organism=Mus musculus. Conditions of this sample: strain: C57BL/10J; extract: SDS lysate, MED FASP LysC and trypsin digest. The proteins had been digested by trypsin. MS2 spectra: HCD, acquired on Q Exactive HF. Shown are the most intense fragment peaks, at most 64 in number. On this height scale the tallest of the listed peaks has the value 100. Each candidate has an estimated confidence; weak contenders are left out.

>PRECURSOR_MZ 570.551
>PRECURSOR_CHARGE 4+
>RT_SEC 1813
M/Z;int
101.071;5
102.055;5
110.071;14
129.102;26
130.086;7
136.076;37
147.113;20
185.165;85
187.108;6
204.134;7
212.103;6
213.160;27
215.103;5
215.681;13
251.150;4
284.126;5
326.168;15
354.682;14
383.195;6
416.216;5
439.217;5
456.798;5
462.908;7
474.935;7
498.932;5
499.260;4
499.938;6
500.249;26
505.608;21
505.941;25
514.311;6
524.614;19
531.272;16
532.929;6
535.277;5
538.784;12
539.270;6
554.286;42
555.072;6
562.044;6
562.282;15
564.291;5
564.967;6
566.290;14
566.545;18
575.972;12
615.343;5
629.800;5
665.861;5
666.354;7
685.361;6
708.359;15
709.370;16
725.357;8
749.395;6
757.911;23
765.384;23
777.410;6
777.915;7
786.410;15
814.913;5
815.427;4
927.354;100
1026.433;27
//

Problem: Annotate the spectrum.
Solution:
- 129.102: y1-H2O
- 130.086: y1-NH3
- 147.113: y1
- 212.103: int. PGG
- 326.168: b5(2+)
- 354.682: b6(2+)
- 383.195: b7(2+)
- 456.798: y7(2+)
- 505.608: y13(3+)
- 505.941: y13(3+) isotope
- 514.311: y8(2+)
- 524.614: y14(3+)
- 554.286: b4
- 566.290: precursor-NH3(4+)
- 566.545: precursor-NH3(4+) isotope
- 575.972: y16(3+)
- 615.343: y10(2+)
- 665.861: y11(2+)
- 708.359: b6
- 709.370: y12(2+)
- 749.395: y13-NH3(2+)
- 757.911: y13(2+)
- 765.384: b7
- 777.410: y14-H2O(2+)
- 777.915: y14-NH3(2+)
- 786.410: y14(2+)
- 814.913: y15(2+)

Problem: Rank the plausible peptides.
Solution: WRPNPGGPSTSDDSRRPRIK
Chance of being right: 99%

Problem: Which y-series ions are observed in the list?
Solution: y1, y7, y8, y10, y11, y12, y13, y14, y15 and y16.

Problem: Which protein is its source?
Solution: Zinc finger CCHC-type and RNA-binding motif-containing protein 1 (Zcrb1, Q9CZ96), residues 185 to 204.

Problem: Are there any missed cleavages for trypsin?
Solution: It contains 2, located after R15 and R18.

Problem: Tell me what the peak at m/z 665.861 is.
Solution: You are looking at y11(2+) at m/z 665.861, which corresponds to the last 11 residues (TSDDSRRPRIK), charge 2+.